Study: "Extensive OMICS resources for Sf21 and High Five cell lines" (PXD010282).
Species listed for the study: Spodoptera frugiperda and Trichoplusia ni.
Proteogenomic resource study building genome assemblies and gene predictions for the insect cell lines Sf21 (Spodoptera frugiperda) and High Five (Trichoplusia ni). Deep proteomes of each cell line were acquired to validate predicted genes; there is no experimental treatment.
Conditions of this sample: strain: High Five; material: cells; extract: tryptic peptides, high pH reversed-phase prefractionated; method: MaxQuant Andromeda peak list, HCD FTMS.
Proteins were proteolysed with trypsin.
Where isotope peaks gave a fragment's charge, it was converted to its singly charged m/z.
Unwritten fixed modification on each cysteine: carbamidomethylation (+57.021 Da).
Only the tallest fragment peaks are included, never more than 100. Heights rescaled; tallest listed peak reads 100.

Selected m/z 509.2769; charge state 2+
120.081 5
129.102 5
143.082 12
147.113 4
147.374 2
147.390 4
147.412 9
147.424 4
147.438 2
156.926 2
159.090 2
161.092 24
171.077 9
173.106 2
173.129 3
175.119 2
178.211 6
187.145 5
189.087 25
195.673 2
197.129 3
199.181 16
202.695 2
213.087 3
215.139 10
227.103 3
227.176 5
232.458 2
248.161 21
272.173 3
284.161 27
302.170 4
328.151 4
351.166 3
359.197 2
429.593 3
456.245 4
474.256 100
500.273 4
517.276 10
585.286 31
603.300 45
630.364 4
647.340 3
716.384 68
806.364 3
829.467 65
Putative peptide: STLLEPETK
Est. probability: 99%
Modifications: none; Elemental formula: C44H76N10O17; Intensity explained: 84%; Bond coverage: 6 of 8; Precursor neutral mass: 1016.539 Da; Order not shown by the fragments: S1-T2, P6-E7
Peak annotations: 147.113 (y1); 248.161 (y2); 474.256 (y4); 603.300 (y5); 716.384 (y6); 829.467 (y7); 189.087 (b2); 302.170 (b3); 129.102 (y1-18); 456.245 (y4-18); 585.286 (y5-18); 171.077 (b2-18); 284.161 (b3-18); 161.092 (a2); 500.273 (prec-18^2); 187.145 (int. TL-28); 197.129 (int. TL-18); 199.181 (int. LL-28); 215.139 (int. TL); 227.103 (int. EP); 227.176 (int. LL); 328.151 (int. PET)